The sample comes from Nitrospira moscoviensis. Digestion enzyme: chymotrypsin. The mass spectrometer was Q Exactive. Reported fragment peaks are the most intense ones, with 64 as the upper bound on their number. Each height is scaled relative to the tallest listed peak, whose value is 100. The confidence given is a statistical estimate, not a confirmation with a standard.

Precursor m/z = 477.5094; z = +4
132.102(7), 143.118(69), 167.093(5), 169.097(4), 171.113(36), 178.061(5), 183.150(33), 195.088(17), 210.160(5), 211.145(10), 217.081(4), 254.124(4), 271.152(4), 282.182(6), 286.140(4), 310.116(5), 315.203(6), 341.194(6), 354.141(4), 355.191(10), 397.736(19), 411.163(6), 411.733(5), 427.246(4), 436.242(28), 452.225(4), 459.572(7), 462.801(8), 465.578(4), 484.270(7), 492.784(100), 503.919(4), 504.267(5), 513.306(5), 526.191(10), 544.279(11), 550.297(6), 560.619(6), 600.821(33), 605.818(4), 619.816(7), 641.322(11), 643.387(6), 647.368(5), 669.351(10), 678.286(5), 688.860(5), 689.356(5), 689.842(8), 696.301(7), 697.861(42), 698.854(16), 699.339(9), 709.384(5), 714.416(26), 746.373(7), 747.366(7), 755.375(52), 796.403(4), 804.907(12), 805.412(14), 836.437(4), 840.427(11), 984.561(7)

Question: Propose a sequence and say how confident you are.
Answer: KVAVDGHTDNRPIRSEL
ID confidence: 99%

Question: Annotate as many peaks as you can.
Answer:
132.10  y1
714.42  y6
984.56  y8
492.78  y8^2
550.30  y9^2
600.82  y10^2
669.35  y11^2
697.86  y12^2
465.58  y12^3
755.38  y13^2
503.92  y13^3
804.91  y14^2
840.43  y15^2
560.62  y15^3
513.31  b5
427.25  y7-17^2
484.27  y8-17^2
688.86  y12-18^2
746.37  y13-18^2
796.40  y14-17^2
210.16  b2-18
211.15  b2-17
282.18  b3-17
143.12  int VA-28
167.09  int GH-28
171.11  int VA
195.09  int GH
217.08  int TD
271.15  int NR
286.14  int AVD
310.12  int DGH
354.14  int HTD
411.16  int DGHT
689.36  y12-18^2+i
805.41  y14^2+i

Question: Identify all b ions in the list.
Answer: b5.